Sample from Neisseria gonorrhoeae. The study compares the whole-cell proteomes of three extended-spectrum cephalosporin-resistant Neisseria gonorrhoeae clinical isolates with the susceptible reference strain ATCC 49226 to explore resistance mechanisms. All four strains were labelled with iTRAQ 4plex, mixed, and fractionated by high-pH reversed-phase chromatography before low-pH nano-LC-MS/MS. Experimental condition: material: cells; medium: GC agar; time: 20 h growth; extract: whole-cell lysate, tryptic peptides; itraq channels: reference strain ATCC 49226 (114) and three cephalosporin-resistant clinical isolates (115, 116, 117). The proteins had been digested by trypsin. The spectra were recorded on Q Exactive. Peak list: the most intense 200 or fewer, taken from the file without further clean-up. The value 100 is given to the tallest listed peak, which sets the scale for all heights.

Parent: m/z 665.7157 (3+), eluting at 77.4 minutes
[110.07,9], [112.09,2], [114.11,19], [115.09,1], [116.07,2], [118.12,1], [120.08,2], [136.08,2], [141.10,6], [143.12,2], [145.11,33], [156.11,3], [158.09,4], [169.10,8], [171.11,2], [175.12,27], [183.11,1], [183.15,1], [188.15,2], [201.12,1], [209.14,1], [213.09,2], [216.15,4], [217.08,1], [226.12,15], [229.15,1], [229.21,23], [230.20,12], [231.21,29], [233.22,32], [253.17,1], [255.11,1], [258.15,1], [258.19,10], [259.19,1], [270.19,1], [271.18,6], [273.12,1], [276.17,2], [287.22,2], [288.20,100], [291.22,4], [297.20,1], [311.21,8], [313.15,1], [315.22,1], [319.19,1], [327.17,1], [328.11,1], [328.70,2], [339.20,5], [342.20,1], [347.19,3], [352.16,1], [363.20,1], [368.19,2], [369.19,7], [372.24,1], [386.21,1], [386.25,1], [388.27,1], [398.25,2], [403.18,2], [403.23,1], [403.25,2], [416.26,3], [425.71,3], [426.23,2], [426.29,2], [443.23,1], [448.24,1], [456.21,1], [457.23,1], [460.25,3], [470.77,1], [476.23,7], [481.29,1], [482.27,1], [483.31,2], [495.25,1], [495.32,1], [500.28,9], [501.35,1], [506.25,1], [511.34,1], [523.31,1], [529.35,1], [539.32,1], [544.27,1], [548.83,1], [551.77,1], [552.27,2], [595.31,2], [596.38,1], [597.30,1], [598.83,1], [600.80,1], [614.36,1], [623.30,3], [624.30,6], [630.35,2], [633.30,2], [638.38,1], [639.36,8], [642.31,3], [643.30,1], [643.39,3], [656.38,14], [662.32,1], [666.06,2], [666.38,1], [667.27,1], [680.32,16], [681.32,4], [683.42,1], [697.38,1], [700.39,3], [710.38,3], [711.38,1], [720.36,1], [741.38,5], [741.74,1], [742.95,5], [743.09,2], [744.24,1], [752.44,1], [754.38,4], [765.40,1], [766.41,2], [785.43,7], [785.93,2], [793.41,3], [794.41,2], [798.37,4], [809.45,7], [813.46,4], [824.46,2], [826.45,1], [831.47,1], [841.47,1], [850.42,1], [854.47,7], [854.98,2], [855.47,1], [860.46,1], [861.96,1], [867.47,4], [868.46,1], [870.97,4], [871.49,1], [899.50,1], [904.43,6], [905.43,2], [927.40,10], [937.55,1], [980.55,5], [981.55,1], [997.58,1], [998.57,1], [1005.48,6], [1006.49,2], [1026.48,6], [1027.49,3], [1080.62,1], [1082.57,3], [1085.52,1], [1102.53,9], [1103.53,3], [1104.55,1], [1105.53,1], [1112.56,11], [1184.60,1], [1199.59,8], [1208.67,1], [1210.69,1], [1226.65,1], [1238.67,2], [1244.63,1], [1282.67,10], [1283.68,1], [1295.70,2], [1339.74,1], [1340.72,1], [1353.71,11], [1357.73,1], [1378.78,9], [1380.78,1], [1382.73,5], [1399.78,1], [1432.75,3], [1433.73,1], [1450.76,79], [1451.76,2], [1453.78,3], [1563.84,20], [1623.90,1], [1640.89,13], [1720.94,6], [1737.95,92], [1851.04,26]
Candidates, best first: {"(itraq4)-LPAGLSSEVLLDRPDIR": "very strong"}
Mods: an iTRAQ 4-plex tag on the N-terminus
Chemical formula: C85[13C]3H151N24[15N]O27
Error: -1.5 ppm
Cleavages seen: 13 of 16
Protein match: Outer membrane efflux protein (mtrE, A0AB74EBB6)
Protein positions: 269-285
Precursor neutral mass: 1994.125 Da
Residues whose order the peaks leave open: L5-S6, S7-E8
Identified fragments:
112.09 imm(R-NH3)
114.11 reporter
145.11 cleaved tag
158.09 y1-NH3
175.12 y1
226.12 int PAG
230.20 a1
258.15 int GLS
258.19 b1
270.19 y2-H2O
271.18 y2-NH3
288.20 y2
328.70 y5 2+
339.20 int PAGL
342.20 int EVL
369.19 int DRP
386.21 y6 2+
403.18 int SSEV
403.23 y3
426.23 int PAGLS
426.29 b3
483.31 b4
500.28 y4
639.36 y5-NH3
656.38 y5
683.42 b6
752.44 b7-H2O
754.38 y6-NH3
785.43 y14 2+
854.47 b15 2+
854.98 b15 2+ iso1
855.47 b15 2+ iso2
867.47 y7-NH3
899.50 b8
980.55 b9-H2O
981.55 b9-H2O iso1
997.58 y8
998.57 b9
1208.67 y10-NH3
1295.70 y11-NH3
1382.73 y12-NH3
1640.89 y15
1720.94 y16-NH3
1737.95 y16
Probable co-eluting peptide: (itraq4)-AMEFGLPPTGGC(cam)GIGIDR/3 at m/z 664.67, with b2 347.19, y4 460.25, b3 476.23, b4 623.30, y6 630.35, b5 680.32, b6 793.41, y9 904.43, y10 1005.48, y11 1102.53, y12 1199.59